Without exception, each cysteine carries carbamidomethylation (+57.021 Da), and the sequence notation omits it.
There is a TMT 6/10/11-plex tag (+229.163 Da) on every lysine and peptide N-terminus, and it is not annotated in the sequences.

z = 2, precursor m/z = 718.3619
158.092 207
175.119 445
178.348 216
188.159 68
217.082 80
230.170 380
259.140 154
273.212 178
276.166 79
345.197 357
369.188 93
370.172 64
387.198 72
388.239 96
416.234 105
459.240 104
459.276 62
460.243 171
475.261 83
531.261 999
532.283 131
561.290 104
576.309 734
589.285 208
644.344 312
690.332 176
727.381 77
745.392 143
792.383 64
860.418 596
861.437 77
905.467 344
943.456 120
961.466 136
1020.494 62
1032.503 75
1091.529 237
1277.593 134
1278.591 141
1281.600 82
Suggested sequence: DADLTDTAQTR
ID confidence: high
Modified residues: only the fixed ones; Molecular formula: C55[13C]4H99N16[15N]O24; Matched intensity: 75%; Bond coverage: 10 of 10; Neutral mass: 1434.709 Da; Residues whose order the peaks leave open: none
Identified fragments: y1 (175.119), y2 (276.166), y4 (475.261), y5 (576.309), y7 (792.383), y8 (905.467), y9 (1020.494), y10 (1091.529), b1 (345.197), b2 (416.234), b3 (531.261), b4 (644.344), b5 (745.392), b6 (860.418), b7 (961.466), b8 (1032.503), y1-NH3 (158.092), y2-NH3 (259.140), y3-NH3 (387.198), b5-H2O (727.381), b7-H2O (943.456), a2 (388.239), internal TD (217.082), tag ion (230.170)

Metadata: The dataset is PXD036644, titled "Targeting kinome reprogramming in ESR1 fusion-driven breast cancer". The study covers Homo sapiens and Mus musculus. Recorded for this sample: material: patient-derived xenograft tumor; clinical group: ER-positive breast cancer; fraction: 05. Protein digestion was performed with trypsin. The instrument was LTQ Orbitrap, and the fragmentation method was HCD.